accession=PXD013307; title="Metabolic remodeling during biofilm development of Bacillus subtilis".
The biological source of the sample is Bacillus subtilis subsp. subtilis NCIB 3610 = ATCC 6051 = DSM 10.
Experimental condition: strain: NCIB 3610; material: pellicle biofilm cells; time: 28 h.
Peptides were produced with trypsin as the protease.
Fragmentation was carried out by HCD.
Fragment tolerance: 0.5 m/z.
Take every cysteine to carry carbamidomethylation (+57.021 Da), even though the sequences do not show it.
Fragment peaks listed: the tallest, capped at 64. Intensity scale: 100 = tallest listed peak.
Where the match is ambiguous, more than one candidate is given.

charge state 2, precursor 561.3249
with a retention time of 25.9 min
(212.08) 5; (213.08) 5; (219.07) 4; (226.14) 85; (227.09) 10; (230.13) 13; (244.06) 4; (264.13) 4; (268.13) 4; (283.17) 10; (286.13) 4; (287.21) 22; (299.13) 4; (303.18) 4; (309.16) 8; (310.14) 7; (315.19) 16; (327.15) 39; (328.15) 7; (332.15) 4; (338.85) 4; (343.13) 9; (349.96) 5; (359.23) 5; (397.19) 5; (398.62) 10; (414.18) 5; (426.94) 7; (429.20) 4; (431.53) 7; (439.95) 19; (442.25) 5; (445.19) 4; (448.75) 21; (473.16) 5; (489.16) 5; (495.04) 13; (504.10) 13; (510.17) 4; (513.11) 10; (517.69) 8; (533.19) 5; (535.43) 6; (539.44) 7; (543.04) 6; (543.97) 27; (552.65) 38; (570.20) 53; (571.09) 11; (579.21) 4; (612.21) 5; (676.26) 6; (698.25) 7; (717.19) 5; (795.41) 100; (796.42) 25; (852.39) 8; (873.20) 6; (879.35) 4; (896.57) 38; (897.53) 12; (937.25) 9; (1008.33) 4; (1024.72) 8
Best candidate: PQTPKPGLQR
Reliability: 99%
PTMs: none; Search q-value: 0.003; Protein match: DNA gyrase subunit B (gyrB, P05652); Location: 563-572; Protein's organism: Bacillus subtilis; Residues whose order the peaks leave open: P4-K5, G7-L8, Q9-R10
Fragment ions: y2 303.18, y4 473.16, y5 570.20, y7 795.41, y7²⁺ 398.62, y8 896.57, y8²⁺ 448.75, y9 1024.72, y9²⁺ 513.11, b2 226.14, b3 327.15, y8-H2O²⁺ 439.95, b3-H2O 309.16, b5-NH3 535.43, a3 299.13, precursor-H2O²⁺ 552.65, y5+i 571.09, y7+i 796.42, y8+i 897.53